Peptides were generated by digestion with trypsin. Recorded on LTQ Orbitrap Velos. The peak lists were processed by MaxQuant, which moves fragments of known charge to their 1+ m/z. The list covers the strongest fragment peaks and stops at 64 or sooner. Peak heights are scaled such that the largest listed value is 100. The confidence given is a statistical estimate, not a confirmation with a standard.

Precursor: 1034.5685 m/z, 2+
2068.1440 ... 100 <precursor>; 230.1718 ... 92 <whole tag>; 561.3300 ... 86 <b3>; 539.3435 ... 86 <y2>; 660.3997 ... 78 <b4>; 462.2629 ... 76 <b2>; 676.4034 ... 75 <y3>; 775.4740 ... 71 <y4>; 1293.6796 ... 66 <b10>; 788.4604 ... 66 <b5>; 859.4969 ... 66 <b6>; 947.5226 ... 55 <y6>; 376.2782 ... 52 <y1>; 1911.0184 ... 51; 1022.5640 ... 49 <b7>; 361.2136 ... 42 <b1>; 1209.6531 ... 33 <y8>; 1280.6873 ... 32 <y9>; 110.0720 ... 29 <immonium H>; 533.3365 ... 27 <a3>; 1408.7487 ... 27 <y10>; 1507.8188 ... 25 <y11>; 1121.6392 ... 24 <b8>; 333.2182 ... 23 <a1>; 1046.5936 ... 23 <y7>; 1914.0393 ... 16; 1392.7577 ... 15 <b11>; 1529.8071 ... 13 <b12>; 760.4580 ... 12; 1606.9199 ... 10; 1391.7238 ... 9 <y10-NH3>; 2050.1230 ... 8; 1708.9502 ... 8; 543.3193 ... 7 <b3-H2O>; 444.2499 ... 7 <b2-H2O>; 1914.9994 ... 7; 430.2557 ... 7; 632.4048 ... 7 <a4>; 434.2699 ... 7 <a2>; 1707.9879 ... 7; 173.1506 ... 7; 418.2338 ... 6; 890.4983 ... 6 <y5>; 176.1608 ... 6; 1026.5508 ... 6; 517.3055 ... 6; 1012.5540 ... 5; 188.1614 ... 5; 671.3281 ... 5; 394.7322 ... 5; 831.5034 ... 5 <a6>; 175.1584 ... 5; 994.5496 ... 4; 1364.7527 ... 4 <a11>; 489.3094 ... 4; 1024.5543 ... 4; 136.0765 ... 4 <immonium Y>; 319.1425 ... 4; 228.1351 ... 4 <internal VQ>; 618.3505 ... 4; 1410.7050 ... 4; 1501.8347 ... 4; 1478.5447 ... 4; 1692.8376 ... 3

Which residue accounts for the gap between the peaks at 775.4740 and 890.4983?
Subtraction gives 115.0243, which matches the residue mass of aspartate (D) (115.0269).

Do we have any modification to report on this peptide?
Yes, it has a TMT 6/10/11-plex tag on the N-terminus and a TMT 6/10/11-plex tag on K14.

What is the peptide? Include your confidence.
(tmt)-MTVVQAYVGDVHYK(tmt) (confidence 99%)

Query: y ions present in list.
y1, y2, y3, y4, y5, y6, y7, y8, y9, y10 and y11.

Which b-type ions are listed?
b1, b2, b3, b4, b5, b6, b7, b8, b10, b11 and b12.

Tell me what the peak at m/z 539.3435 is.
The signal at m/z 539.3435 corresponds to y2, namely the last 2 residues (YK), charge 1+.